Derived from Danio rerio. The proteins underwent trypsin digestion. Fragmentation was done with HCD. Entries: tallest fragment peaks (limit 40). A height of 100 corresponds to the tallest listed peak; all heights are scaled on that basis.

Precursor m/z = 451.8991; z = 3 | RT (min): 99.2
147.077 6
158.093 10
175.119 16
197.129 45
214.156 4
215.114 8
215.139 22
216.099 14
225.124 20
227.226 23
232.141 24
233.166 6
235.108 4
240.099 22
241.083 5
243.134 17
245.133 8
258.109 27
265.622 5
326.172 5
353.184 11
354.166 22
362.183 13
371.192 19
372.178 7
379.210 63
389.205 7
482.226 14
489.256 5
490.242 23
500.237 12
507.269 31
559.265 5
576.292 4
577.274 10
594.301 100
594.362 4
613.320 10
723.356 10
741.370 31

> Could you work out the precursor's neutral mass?
1352.675 Da, calculated as (m/z − 1.00728) × 3.

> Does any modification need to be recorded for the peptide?
Negative.

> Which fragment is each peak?
- 175.119: y(1)
- 232.141: y(2)
- 379.210: y(3)
- 507.269: y(4)
- 594.301: y(5)
- 741.370: y(6)
- 371.192: y(6)^2+
- 243.134: b(2)
- 372.178: b(3)
- 500.237: b(4)
- 613.320: b(5)
- 158.093: y(1)-17
- 215.114: y(2)-17
- 362.183: y(3)-17
- 489.256: y(4)-18
- 490.242: y(4)-17
- 576.292: y(5)-18
- 577.274: y(5)-17
- 723.356: y(6)-18
- 225.124: b(2)-18
- 354.166: b(3)-18
- 482.226: b(4)-18
- 215.139: a(2)
- 216.099: int SQ
- 235.108: int FS
- 240.099: int EQ-18
- 258.109: int EQ

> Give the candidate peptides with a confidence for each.
ELEQLFSQFGR, 99%

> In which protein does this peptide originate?
ELAV-like protein (elavl2, A0A2R8S0A2), residues 169 to 179.

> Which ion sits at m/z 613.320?
m/z 613.320 is assigned as b(5), that is, the first 5 residues (ELEQL), charge 1+.